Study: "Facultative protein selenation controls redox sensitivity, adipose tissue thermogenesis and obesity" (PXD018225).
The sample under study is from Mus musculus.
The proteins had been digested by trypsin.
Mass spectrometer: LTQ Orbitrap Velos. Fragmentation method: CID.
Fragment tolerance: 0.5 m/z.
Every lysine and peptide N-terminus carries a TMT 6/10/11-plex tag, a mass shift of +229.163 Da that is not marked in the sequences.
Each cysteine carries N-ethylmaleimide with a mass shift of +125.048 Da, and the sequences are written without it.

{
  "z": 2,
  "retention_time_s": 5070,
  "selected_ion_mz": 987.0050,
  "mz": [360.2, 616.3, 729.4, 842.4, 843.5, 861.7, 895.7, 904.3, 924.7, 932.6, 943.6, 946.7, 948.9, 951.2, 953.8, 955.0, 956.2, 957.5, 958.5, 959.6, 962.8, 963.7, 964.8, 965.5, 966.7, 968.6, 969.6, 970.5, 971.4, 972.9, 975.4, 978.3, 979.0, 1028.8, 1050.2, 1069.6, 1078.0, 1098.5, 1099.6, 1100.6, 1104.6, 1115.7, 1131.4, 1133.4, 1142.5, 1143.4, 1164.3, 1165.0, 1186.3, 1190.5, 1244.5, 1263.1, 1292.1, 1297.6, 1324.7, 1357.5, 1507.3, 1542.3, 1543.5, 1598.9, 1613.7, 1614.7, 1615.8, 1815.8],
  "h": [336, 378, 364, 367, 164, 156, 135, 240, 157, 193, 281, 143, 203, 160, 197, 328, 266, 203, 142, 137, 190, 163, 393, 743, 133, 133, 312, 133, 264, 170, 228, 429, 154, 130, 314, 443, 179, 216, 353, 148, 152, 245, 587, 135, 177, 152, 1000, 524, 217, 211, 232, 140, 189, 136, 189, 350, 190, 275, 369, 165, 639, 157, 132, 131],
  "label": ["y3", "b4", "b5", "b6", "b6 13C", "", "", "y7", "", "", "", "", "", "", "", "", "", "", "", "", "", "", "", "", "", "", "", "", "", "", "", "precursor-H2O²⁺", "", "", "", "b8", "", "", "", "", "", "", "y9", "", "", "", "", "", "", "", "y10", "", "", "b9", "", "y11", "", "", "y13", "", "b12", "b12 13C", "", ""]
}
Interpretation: SLGELINICSNDGQR
ID confidence: very high
Formula: C79[13C]4H138N23[15N]O29S; Calculated monoisotopic mass: 1971.9887 Da; Mass error: +3.4 ppm; Matched intensity: 32%; Cleavages seen: 7 of 14; Protein: ATP-binding cassette sub-family C member 5 (Abcc5, Q9R1X5); Protein positions: 272-286; Precursor neutral mass: 1971.995 Da; Residues whose order the peaks leave open: S1-L2, G3-E4, N7-I8, S10-D12, G13-R15